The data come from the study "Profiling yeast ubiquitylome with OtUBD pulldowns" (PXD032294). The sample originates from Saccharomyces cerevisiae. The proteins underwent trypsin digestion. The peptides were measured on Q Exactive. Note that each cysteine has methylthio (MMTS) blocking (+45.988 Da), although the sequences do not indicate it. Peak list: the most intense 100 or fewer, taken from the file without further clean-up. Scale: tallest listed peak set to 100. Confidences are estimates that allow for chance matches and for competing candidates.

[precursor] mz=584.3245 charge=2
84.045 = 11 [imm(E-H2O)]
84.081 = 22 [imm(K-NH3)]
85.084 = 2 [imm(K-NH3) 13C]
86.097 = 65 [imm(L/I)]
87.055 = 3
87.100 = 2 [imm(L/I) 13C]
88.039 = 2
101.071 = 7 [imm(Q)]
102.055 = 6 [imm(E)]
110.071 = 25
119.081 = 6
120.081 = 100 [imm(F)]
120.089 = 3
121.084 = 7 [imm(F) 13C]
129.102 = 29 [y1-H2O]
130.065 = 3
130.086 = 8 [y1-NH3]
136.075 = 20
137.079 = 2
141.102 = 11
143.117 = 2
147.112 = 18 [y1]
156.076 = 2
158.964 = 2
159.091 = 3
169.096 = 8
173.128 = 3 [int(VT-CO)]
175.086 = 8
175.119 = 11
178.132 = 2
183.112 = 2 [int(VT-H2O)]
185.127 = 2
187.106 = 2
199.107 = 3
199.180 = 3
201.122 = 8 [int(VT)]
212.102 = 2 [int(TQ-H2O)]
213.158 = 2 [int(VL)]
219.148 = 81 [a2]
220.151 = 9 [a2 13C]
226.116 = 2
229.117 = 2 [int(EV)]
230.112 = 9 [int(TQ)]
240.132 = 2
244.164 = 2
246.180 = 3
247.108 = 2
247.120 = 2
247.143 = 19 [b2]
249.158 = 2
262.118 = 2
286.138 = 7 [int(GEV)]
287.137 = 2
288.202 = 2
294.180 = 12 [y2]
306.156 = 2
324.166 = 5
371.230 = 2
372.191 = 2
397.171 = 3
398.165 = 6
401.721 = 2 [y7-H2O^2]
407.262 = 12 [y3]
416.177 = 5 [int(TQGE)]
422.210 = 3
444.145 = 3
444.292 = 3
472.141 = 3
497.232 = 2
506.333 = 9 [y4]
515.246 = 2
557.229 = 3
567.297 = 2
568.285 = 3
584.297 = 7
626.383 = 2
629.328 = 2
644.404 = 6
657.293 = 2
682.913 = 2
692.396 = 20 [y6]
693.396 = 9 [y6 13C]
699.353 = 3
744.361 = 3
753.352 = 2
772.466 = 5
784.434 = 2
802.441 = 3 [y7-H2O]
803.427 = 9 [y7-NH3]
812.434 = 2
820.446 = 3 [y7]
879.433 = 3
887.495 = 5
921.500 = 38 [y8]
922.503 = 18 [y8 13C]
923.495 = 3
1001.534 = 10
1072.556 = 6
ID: FVTQGEVLFK 0.99
Monoisotopic mass: 1166.6336 Da | Error: +0.8 ppm | Bonds covered: 7 of 9 | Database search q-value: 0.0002 | From protein: Oxysterol-binding protein homolog 3 (OSH3, P38713) | Position in protein: 480-489 | Protein's organism: Saccharomyces cerevisiae | Order taken from the database: F1-V2, G5-E6